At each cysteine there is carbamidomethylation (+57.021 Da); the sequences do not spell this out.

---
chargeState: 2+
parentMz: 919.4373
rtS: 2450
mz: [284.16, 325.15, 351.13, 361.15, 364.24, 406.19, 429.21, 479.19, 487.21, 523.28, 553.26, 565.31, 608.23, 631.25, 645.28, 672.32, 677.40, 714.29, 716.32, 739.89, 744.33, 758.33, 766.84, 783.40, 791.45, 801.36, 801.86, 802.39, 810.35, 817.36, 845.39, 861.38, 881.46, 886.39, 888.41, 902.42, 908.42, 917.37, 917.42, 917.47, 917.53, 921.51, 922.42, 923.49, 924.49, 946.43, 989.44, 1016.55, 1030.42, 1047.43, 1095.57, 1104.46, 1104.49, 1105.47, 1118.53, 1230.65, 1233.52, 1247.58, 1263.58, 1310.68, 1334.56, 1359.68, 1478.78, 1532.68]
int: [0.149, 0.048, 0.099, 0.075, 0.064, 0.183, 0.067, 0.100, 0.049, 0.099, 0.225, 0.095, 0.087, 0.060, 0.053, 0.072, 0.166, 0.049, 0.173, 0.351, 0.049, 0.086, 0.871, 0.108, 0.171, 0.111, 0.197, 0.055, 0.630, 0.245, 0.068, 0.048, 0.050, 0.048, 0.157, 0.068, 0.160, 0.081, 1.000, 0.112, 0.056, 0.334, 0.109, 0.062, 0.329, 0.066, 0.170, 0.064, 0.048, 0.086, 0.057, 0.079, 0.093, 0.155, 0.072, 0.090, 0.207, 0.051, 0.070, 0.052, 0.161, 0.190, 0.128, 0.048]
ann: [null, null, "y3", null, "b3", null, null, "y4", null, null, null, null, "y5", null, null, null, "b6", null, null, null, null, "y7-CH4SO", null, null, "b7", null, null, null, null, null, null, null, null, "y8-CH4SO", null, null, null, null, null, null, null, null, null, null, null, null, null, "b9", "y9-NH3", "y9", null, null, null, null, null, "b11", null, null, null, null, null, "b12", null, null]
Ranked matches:
* HIIALENPQDVEQNM[Oxidation]A, probability 90%
Theoretical neutral mass: 1836.8676 Da | Measured neutral mass: 1836.860 Da | Order taken from the database: H1-I3, A4-E6, P8-Q9, D10-V11, N14-A16

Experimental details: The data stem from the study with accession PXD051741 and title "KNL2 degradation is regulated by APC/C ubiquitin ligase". Sample source (organism): Arabidopsis thaliana. Sample conditions: extract: IgG bead affinity purification, in-gel tryptic digest. Proteolysis was carried out with trypsin. Instrument: maXis.